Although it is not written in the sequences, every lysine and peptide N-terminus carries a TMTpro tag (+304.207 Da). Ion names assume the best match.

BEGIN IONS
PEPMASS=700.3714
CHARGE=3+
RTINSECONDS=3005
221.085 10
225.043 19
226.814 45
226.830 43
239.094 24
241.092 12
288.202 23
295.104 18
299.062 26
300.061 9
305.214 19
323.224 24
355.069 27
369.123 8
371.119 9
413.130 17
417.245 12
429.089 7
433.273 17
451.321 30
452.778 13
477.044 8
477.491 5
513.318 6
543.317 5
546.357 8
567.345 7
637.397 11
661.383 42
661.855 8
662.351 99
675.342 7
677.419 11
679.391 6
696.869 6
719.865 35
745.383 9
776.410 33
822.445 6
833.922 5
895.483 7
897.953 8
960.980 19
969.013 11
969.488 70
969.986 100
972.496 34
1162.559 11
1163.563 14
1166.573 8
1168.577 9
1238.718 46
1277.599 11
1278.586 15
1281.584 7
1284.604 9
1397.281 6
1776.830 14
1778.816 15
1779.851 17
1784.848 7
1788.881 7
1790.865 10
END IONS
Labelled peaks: y1 = 451.32, y2 = 637.40, y4 = 895.48, y8^2+ = 662.35, y9^2+ = 719.87, y11^2+ = 833.92, b1 = 433.27, b2 = 546.36, b3 = 661.38, b4 = 776.41, cleaved tag = 305.21
First choice: QLDN(+0.98)GQSREEWK
Est. probability: 0.99
Intensity explained: 26%
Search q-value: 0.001

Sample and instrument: The digestion used trypsin. Analysis was carried out on Orbitrap Fusion Lumos.